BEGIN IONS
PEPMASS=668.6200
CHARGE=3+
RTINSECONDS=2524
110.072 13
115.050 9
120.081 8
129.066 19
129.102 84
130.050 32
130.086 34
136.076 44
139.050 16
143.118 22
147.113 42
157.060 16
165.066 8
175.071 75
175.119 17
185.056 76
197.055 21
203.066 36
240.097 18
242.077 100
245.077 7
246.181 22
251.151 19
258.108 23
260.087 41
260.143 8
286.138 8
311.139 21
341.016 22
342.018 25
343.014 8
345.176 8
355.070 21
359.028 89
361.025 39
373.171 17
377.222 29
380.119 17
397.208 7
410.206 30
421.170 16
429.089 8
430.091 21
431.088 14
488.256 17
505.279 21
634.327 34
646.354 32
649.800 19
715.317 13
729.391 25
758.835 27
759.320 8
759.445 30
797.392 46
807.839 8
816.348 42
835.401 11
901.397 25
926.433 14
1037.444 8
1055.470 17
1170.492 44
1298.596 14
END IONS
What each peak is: 129.102 (y1-H2O), 130.086 (y1-NH3), 136.076 (imm Y), 147.113 (y1), 175.071 (a2), 185.056 (b2-H2O), 203.066 (b2), 240.097 (internal EQ-H2O), 242.077 (b3-H2O), 245.077 (internal DE), 246.181 (y2), 258.108 (internal EQ), 260.087 (b3), 260.143 (internal MK), 286.138 (internal GLD), 345.176 (a4), 373.171 (b4), 377.222 (y3), 421.170 (internal YEQ), 488.256 (y4-NH3), 505.279 (y4), 634.327 (y5), 649.800 (y10 2+), 715.317 (y11 2+), 758.835 (y12 2+), 797.392 (y6), 807.839 (y13-NH3 2+), 816.348 (y13 2+), 901.397 (y15 2+), 926.433 (y7), 1055.470 (y8), 1170.492 (y9), 1298.596 (y10)
Ranking:
1. DSGLDSMKDEEYEQMVK (90%)
Mods: none
Monoisotopic mass: 2002.8500 Da
Precursor mass error: -5.9 ppm
Matched intensity: 62%
Bond coverage: 15 of 16
Organism: Homo sapiens
Measured neutral mass: 2002.838 Da
Order not fixed by the main ion series: D1-S2

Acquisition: The sample was sourced from Homo sapiens. MS/MS fragmentation: HCD.